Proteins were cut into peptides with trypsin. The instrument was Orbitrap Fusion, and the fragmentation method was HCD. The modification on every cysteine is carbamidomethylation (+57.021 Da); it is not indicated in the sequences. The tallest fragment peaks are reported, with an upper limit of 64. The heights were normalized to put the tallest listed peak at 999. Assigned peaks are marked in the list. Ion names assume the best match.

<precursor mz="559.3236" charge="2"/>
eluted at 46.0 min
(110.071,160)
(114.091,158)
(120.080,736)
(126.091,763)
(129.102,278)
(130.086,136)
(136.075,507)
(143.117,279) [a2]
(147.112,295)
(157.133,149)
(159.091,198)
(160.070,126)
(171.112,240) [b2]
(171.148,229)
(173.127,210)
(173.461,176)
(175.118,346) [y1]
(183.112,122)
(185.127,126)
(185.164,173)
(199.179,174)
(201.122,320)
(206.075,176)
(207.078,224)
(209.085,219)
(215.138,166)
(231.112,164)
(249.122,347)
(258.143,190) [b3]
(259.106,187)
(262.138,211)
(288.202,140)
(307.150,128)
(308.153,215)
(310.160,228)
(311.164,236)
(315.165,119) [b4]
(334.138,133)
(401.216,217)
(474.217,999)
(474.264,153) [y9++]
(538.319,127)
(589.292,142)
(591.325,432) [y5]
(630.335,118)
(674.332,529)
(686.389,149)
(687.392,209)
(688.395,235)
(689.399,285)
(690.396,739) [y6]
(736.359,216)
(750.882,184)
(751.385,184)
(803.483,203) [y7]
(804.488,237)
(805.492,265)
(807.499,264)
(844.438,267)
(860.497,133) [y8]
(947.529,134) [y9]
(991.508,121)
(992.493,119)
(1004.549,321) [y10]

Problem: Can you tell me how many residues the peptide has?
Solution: It has 11 residues.

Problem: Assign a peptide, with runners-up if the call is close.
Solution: IGSGLVSVMVR
Confidence: 99%

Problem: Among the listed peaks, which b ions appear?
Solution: b2, b3 and b4.

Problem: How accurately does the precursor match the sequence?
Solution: The calculated m/z is 559.3235, so the error is +0.1 ppm.